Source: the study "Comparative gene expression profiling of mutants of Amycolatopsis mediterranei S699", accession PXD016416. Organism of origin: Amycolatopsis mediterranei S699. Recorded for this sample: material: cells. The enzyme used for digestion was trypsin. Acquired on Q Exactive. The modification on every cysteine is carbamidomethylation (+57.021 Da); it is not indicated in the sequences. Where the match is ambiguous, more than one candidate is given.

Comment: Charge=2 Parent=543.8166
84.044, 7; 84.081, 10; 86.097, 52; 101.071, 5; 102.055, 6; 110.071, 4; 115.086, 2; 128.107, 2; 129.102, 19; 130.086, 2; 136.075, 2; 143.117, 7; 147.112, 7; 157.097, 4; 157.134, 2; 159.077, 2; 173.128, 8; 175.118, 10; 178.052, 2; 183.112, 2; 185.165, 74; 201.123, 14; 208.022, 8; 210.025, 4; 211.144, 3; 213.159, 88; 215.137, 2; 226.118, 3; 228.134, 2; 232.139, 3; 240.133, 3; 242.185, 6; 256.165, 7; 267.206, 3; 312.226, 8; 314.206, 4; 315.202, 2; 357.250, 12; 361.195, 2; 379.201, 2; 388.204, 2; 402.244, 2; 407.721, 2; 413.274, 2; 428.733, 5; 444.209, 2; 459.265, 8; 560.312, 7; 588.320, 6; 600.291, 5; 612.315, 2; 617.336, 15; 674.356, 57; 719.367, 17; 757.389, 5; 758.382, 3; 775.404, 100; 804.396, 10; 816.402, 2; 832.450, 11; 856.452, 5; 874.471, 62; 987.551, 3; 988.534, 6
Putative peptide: VLVTGGTGGIGR
Probability: 0.99
Next best: none
Molecular formula: C46H83N15O15
Calculated monoisotopic mass: 1085.6193 Da
Precursor mass error: -0.6 ppm
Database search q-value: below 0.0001
Protein match: Short-chain dehydrogenase/reductase SDR (RAM_27680, A0A9R0P0F1)
Residues: 10-21
Species: Amycolatopsis mediterranei
Observed mass: 1085.619 Da
Identified fragments: 175.118 (y1) | 232.139 (y2) | 402.244 (y4) | 459.265 (y5) | 560.312 (y6) | 617.336 (y7) | 674.356 (y8) | 775.404 (y9) | 388.204 (y9^2+) | 874.471 (y10) | 987.551 (y11) | 213.159 (b2) | 312.226 (b3) | 413.274 (b4) | 757.389 (y9-18) | 758.382 (y9-17) | 379.201 (y9-18^2+) | 856.452 (y10-18) | 428.733 (y10-18^2+) | 185.165 (a2) | 159.077 (internal-TG) | 173.128 (internal-VT-28) | 183.112 (internal-VT-18) | 201.123 (internal-VT) | 228.134 (internal-GGI) | 314.206 (internal-LVT) | 86.097 (Imm-L/I)
Probable second peptide in the scan: VGVIGTEGTVR, charge 2, m/z 544.31; its peaks: 157.097 (b2) | 256.165 (b3) | 719.367 (y7) | 832.450 (y8) | 988.534 (y10)